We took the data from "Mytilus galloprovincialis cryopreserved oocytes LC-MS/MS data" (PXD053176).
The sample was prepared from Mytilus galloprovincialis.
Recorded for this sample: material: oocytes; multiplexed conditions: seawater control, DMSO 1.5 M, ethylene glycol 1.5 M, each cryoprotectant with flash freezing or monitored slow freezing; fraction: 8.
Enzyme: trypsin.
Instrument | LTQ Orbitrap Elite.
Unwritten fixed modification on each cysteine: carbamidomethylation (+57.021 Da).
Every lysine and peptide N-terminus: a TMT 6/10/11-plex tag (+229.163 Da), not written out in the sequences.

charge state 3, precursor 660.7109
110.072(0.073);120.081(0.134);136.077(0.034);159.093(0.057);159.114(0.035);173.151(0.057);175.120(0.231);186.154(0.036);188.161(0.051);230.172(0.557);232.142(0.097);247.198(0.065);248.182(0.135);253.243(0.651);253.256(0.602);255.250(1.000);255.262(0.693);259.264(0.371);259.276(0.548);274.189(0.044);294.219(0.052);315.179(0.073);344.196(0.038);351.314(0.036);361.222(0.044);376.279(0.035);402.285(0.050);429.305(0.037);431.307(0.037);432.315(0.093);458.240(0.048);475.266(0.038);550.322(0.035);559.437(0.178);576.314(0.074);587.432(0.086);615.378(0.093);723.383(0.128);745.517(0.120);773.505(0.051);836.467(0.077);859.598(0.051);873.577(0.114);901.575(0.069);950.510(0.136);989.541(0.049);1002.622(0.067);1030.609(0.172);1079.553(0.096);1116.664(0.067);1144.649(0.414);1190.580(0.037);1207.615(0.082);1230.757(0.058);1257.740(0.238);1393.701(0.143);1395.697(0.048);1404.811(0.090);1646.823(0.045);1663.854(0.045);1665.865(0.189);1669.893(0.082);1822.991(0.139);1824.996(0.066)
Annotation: 175.120 [y1+ +R] | 274.189 [y2+ +V] | 361.222 [y3+ +S] | 475.266 [y4+ +N] | 576.314 [y5+ +T] | 723.383 [y6+ +F] | 836.467 [y7+ +L] | 950.510 [y8+ +N] | 1079.553 [y9+ +E] | 1207.615 [y10+ +Q] | 1393.701 [y11+ +W] | 587.432 [b1+ +K] | 294.219 [b1++] | 773.505 [b2+ +W] | 901.575 [b3+ +Q] | 1030.609 [b4+ +E] | 1144.649 [b5+ +N] | 1257.740 [b6+ +L] | 1404.811 [b7+ +F] | 344.196 [y3-NH3+] | 458.240 [y4-NH3+] | 1190.580 [y10-NH3+] | 559.437 [a1+] | 745.517 [a2+] | 873.577 [a3+] | 1002.622 [a4+] | 1116.664 [a5+] | 120.081 [immonium F] | 159.093 [immonium W] | 230.172 [tag ion]
Top hit: KWQENLFTNSVR
Estimated probability: 99%
Not ruled out: none found
Modified residues: only the fixed ones; Molecular formula: C84[13C]8H144N22[15N]2O24; Matched intensity: 39%; Cleavages seen: 11 of 11; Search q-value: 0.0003; Protein: Small ribosomal subunit protein uS2m (MGAL_10B036326, A0A8B6HTW9); Residues: 182-193; Measured neutral mass: 1979.111 Da